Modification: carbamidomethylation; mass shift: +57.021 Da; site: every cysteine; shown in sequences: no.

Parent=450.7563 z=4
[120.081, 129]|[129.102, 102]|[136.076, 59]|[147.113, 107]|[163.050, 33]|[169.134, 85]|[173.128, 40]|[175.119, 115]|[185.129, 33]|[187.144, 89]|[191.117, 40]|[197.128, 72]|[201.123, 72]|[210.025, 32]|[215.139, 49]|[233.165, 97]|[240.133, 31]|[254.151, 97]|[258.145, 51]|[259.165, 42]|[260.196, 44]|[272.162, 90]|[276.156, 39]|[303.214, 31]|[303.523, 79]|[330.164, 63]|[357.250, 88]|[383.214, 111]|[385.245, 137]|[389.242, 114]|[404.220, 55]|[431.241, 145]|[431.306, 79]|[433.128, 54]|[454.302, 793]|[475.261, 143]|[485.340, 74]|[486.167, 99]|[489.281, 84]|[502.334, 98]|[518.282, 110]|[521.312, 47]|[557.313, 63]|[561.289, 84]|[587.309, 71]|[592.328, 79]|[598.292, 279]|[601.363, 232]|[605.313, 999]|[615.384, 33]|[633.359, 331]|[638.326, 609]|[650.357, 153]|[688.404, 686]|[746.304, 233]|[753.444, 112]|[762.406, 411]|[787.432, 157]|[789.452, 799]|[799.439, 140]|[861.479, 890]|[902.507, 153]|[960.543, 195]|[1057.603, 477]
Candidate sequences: {"LSALIMNPVVESDKKR": "very strong, 99%"}
Modified residues: none
Chemical formula: C78H138N22O24S
Calculated monoisotopic mass: 1798.9975 Da
Error: -0.8 ppm
Protein: ATP synthase delta chain, chloroplastic (ATPD, Q42687)
Protein positions: 76-91
Taxon: Chlamydomonas reinhardtii
Measured neutral mass: 1798.996 Da
Order not shown by the fragments: L1-S2, I5-N7, S12-D13
Marked peaks: {"y7": 861.479, "y9": 1057.603, "y6": 762.406, "y5": 633.359, "y8": 960.543, "y7^2": 431.241, "b4": 385.245, "y1": 175.119, "b3-H2O": 254.151, "b3": 272.162, "a4": 357.250, "y3": 431.306, "b2": 201.123, "a2": 173.128, "y2": 303.214}

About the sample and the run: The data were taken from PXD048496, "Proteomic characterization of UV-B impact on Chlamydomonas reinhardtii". Source species: Chlamydomonas reinhardtii. Experimental condition: material: cells, membrane-enriched pellet; treatment: UV-B; time: 16 h; medium: High Salt Medium. Protein digestion was performed with trypsin. The mass spectrometer used for acquisition was Q Exactive HF.